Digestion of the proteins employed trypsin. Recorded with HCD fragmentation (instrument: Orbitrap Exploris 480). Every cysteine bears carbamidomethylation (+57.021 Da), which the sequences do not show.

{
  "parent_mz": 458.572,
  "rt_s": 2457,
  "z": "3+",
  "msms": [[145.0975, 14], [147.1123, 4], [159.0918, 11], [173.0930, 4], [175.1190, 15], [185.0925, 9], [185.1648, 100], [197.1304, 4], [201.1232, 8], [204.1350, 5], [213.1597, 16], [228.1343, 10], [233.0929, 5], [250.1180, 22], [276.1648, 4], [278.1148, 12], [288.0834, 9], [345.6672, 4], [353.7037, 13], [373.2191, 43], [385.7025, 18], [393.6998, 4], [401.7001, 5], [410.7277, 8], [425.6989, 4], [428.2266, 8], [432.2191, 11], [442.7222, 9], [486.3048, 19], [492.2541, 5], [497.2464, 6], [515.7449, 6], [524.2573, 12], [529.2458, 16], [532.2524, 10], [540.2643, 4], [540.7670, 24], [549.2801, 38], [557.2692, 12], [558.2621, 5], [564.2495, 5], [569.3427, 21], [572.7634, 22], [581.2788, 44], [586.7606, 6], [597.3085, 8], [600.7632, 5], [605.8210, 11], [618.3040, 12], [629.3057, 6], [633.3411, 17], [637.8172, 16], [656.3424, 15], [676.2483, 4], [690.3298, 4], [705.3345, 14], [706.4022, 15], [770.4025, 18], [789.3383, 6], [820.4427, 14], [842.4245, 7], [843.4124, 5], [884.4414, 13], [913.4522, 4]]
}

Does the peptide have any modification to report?
Yes, it is modified: oxidation on M7.

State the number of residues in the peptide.
Length: 11 residues.

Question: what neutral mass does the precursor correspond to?
1372.694 Da, which is the difference m/z − 1.00728 multiplied by 3.

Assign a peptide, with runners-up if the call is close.
VINYNHM(ox)IPTR
Confidence: almost certain, 99%
Not ruled out: n/a

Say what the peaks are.
185.1648 → a2
581.2788 → y9++
373.2191 → y3
549.2801 → y9-CH4SO++
540.7670 → b9-H2O++
250.1180 → int. NY-CO
572.7634 → y9-NH3++
569.3427 → y5-CH4SO
486.3048 → y4
385.7025 → y6++
770.4025 → y6
633.3411 → y5
213.1597 → b2
637.8172 → y10++
175.1190 → y1
706.4022 → y6-CH4SO
820.4427 → y7-CH4SO
884.4414 → y7
353.7037 → y6-CH4SO++
524.2573 → y8++
278.1148 → int. NY
605.8210 → y10-CH4SO++
228.1343 → int. IN
442.7222 → y7++
410.7277 → y7-CH4SO++
629.3057 → y10-NH3++
515.7449 → y8-NH3++
492.2541 → y8-CH4SO++
276.1648 → y2